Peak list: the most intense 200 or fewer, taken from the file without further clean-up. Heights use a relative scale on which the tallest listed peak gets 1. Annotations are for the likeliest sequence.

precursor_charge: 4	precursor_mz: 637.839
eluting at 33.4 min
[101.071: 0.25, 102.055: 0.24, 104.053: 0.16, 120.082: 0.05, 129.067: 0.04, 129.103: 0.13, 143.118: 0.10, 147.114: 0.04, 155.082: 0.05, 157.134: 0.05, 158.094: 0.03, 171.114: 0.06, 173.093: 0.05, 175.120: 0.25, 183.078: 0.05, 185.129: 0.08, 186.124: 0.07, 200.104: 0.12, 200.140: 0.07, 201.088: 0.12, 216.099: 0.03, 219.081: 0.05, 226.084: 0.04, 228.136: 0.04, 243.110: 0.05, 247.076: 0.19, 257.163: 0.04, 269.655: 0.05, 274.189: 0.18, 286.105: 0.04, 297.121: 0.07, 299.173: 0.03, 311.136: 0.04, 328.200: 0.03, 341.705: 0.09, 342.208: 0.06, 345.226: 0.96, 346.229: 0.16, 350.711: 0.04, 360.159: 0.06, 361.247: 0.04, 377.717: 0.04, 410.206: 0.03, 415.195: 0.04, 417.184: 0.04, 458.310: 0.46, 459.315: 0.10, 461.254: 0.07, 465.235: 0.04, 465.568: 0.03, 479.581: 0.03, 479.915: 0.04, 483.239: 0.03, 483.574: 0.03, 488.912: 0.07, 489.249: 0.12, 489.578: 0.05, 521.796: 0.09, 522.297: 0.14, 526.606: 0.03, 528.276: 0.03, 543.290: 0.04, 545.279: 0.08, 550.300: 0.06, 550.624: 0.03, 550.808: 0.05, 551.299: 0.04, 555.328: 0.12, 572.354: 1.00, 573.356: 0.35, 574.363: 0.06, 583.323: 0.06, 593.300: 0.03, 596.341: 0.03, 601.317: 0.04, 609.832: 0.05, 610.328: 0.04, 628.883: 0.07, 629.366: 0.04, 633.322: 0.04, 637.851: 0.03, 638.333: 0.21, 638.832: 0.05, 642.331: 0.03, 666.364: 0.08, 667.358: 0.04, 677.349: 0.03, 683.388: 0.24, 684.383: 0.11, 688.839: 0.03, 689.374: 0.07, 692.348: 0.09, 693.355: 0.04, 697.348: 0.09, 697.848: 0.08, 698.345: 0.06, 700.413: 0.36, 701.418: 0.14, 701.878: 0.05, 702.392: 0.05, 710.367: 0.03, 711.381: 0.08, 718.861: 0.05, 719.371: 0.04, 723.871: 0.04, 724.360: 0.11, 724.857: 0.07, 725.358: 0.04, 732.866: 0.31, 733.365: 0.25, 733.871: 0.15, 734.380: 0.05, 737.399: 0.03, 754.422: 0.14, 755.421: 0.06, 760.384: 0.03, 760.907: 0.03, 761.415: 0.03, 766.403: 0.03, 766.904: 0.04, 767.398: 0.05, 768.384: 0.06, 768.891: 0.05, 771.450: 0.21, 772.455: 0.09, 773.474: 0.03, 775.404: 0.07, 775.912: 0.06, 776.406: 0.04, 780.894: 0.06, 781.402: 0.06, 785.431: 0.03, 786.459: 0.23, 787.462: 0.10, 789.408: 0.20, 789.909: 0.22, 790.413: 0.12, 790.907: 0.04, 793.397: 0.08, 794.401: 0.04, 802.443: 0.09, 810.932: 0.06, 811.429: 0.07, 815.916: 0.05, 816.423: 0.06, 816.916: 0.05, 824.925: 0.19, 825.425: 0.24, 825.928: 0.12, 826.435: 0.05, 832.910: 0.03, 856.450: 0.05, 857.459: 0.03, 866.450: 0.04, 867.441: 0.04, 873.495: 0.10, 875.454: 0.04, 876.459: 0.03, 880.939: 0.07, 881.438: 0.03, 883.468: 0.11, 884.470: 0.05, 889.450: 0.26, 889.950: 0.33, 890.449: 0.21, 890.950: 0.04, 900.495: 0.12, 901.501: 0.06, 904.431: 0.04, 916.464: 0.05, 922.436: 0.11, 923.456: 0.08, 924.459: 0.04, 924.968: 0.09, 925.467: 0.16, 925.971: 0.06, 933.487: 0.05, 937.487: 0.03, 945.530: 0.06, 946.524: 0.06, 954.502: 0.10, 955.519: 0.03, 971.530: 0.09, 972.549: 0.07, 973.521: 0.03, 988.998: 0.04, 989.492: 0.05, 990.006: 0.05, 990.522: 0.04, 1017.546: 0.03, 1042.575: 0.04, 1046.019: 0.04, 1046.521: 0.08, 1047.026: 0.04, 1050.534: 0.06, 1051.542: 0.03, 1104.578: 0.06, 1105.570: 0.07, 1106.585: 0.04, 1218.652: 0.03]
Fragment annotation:
y1	175.120
y2	274.189
y3	345.226
y4	458.310
y5	572.354
y6	700.413
y6++	350.711
y7	771.450
y8	900.495
y9	971.530
b2	247.076
b3	360.159
b4	417.184
b5	545.279
b6	692.348
b7	793.397
b8	922.436
b9	1050.534
b11++	633.322
b12++	697.348
b12+++	465.235
b13++	732.866
b13+++	488.912
b14++	789.408
b14+++	526.606
b15++	824.925
b16++	889.450
b16+++	593.300
b17++	924.968
b18++	988.998
b19++	1046.019
y1-NH3	158.094
y2-NH3	257.163
y3-NH3	328.200
y5-NH3	555.328
y6-NH3	683.388
y7-NH3	754.422
y7-NH3++	377.717
y8-NH3	883.468
y9-NH3	954.502
b8-H2O	904.431
b12-NH3++	688.839
b14-NH3++	780.894
b15-H2O++	815.916
b16-NH3++	880.939
a2	219.081
IG-CO internal	143.118
AL-CO internal	157.134
IG internal	171.114
AE-CO internal	173.093
AE-H2O internal	183.078
AL internal	185.129
GK internal	186.124
QA internal	200.104
NI-CO internal	200.140
AE internal	201.088
SQ internal	216.099
NI internal	228.136
QN internal	243.110
NIA internal	299.173
SQQA internal	415.195
immonium Q	101.071
immonium E	102.055
immonium M	104.053
immonium F	120.082
y3 iso1	346.229
y4 iso1	459.315
b12+++ iso1	465.568
b13+++ iso1	489.249
y5 iso1	573.356
y5 iso2	574.363
b6 iso1	693.355
b12++ iso1	697.848
b12++ iso2	698.345
y6 iso1	701.418
b13++ iso1	733.365
b13++ iso2	733.871
y7-NH3 iso1	755.421
y7 iso1	772.455
b14-NH3++ iso1	781.402
b14++ iso1	789.909
b14++ iso2	790.413
b7 iso1	794.401
b15-H2O++ iso1	816.423
b15++ iso1	825.425
b15++ iso2	825.928
b15++ iso3	826.435
b16-NH3++ iso1	881.438
y8-NH3 iso1	884.470
b16++ iso1	889.950
b16++ iso2	890.449
b16++ iso3	890.950
y8 iso1	901.501
b17++ iso1	925.467
b17++ iso2	925.971
b18++ iso1	989.492
b19++ iso1	1046.521
b19++ iso2	1047.026
b9 iso1	1051.542
Candidate peptides:
1. MDIGKFTEKSQQALAEAQNIAVR - 0.99
Formula: C109H182N32O36S | Explained intensity: 69% | Backbone bonds with an ion: 20 of 22 | Taxon: Nitratidesulfovibrio vulgaris | Precursor neutral mass: 2547.327 Da

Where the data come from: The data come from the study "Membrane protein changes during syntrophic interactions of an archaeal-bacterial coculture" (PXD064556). Species listed for the study: Nitratidesulfovibrio vulgaris str. Hildenborough and Methanococcus maripaludis S2. Sample conditions: material: whole cells; medium: CCMA medium, anaerobic, 37 °C; time: stationary phase. The proteins were cleaved with trypsin. Data were collected with HCD fragmentation on Orbitrap Exploris 480.